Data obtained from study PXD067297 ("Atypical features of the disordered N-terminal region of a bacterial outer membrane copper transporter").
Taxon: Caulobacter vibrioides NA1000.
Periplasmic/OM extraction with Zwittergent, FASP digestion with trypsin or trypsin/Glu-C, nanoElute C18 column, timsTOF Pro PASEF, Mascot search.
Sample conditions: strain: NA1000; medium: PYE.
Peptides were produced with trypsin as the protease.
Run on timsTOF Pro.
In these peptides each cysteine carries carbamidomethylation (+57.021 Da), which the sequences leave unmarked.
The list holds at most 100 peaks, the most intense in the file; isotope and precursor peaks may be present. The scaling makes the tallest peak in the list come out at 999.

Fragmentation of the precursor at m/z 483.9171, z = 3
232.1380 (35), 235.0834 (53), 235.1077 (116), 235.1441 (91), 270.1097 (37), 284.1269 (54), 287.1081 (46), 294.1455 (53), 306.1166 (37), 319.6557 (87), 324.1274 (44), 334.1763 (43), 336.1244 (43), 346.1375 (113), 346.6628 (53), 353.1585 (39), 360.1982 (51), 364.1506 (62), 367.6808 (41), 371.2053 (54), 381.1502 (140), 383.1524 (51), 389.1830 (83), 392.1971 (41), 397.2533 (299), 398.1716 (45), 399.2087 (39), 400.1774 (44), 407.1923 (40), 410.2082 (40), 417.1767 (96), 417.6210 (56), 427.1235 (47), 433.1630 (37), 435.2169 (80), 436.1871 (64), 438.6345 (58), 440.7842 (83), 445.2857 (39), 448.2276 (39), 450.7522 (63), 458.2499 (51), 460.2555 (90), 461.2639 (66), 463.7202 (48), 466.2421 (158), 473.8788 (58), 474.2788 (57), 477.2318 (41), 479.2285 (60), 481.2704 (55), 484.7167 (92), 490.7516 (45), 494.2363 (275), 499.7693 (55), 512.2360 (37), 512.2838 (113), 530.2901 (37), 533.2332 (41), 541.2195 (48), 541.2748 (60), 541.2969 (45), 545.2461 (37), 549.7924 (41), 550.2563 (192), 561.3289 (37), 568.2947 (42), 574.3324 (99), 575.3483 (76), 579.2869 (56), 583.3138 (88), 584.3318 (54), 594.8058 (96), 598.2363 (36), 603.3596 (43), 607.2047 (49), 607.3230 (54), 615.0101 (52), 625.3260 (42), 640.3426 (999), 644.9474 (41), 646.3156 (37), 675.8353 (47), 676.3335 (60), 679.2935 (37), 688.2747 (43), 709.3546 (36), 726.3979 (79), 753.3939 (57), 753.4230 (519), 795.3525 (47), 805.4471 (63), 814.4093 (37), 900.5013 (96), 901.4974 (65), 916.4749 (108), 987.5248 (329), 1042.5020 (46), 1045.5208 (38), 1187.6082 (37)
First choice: VYAESFLGADHLK 99%
Calculated monoisotopic mass: 1448.7300 Da
Precursor mass error: -0.4 ppm
Explained intensity: 43%
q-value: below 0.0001
Protein: Phosphoglucomutase (CCNA_00083, A0A0H3C2P3)
Protein positions: 518-530
Residues whose order the peaks leave open: H11-K13
Interpreted peaks: 235.1441 [a2]; 334.1763 [b3]; 346.1375 [int(YAE-H2O)]; 364.1506 [int(YAE)]; 381.1502 [int(GADH)]; 397.2533 [y3]; 450.7522 [y8²⁺]; 477.2318 [int(ESFL)]; 512.2838 [y4]; 549.7924 [y10-H2O²⁺]; 550.2563 [b5]; 583.3138 [y5]; 640.3426 [y6]; 675.8353 [y12²⁺]; 676.3335 [y12²⁺ iso1]; 753.4230 [y7]; 900.5013 [y8]; 901.4974 [y8 iso1]; 987.5248 [y9]; 1187.6082 [y11]